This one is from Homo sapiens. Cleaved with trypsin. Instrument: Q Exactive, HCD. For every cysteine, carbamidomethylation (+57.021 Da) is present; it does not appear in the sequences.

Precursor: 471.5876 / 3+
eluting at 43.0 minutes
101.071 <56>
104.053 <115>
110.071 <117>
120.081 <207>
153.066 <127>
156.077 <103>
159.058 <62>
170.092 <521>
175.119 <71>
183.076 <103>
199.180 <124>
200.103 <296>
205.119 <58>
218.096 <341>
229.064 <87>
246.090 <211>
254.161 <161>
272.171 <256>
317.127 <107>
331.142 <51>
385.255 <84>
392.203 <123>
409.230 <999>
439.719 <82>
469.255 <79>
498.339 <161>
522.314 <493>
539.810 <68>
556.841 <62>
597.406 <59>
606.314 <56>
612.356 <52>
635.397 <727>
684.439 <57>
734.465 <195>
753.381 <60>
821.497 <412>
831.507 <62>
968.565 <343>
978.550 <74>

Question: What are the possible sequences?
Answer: NMAQFSVLLPRH
Conf.: 99%
Competing matches: none close

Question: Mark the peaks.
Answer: 101.071 [immonium Q]; 104.053 [immonium M]; 110.071 [immonium H]; 120.081 [immonium F]; 156.077 [y1]; 200.103 [AQ internal]; 205.119 [y3 2+]; 218.096 [a2]; 229.064 [b2-NH3]; 246.090 [b2]; 254.161 [PR internal]; 317.127 [b3]; 331.142 [MAQ internal]; 392.203 [y3-NH3]; 409.230 [y3]; 522.314 [y4]; 539.810 [y9-H2O 2+]; 635.397 [y5]; 734.465 [y6]; 821.497 [y7]; 968.565 [y8]

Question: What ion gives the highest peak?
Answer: Identity of m/z 409.230: y3 - the last 3 residues (PRH), charge 1+.

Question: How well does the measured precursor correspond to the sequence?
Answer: Since the calculated m/z is 471.5871, the error works out to +1.1 ppm.

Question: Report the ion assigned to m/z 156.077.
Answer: m/z 156.077, ion y1, the last residue (H), charge 1+.

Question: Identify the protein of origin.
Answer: S-methyl-5'-thioadenosine phosphorylase (MTAP, Q13126), residues 272 to 283.